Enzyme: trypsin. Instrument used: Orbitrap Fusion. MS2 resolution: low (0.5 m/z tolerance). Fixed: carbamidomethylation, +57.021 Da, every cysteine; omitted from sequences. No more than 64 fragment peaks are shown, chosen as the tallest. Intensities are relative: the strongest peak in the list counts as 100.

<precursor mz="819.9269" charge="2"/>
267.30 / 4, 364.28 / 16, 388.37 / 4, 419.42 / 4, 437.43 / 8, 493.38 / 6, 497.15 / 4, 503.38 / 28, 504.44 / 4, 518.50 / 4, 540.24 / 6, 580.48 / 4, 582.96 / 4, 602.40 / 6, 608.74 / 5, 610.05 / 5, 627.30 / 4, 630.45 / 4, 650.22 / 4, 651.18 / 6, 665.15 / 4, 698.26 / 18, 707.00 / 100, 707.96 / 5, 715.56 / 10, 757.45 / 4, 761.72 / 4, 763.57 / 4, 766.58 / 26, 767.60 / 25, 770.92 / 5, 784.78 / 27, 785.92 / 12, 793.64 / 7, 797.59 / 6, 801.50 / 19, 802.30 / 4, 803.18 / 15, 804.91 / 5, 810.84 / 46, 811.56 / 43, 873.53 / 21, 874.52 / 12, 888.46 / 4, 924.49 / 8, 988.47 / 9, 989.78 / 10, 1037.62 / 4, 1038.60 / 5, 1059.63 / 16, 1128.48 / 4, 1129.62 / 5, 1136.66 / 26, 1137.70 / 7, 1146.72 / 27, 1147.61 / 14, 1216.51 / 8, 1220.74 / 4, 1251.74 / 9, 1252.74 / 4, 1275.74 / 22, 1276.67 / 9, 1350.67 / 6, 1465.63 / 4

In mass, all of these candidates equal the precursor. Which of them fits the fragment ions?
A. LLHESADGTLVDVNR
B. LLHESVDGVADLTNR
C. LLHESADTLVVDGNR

The peptide is LLHESADGTLVDVNR (A). Per candidate, the matched b and y ions number 22 for A, 11 for B and 15 for C.

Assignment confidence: secure, 99%
Peak identities: b3 (364.28) | y3 (388.37) | y8 2+ (437.43) | b4 (493.38) | y4 (503.38) | y4 M+1 (504.44) | b5 (580.48) | y5 (602.40) | y13 2+ (707.00) | y6 (715.56) | y14 2+ (763.57) | b7 (766.58) | precursor-H2O 2+ (810.84) | y8 (873.53) | y8 M+1 (874.52) | b9 (924.49) | y9 (988.47) | b10 (1037.62) | y10 (1059.63) | y11-NH3 (1129.62) | b11 (1136.66) | b11 M+1 (1137.70) | y11 (1146.72) | y11 M+1 (1147.61) | b12 (1251.74) | b12 M+1 (1252.74) | y12 (1275.74) | y12 M+1 (1276.67) | b13 (1350.67)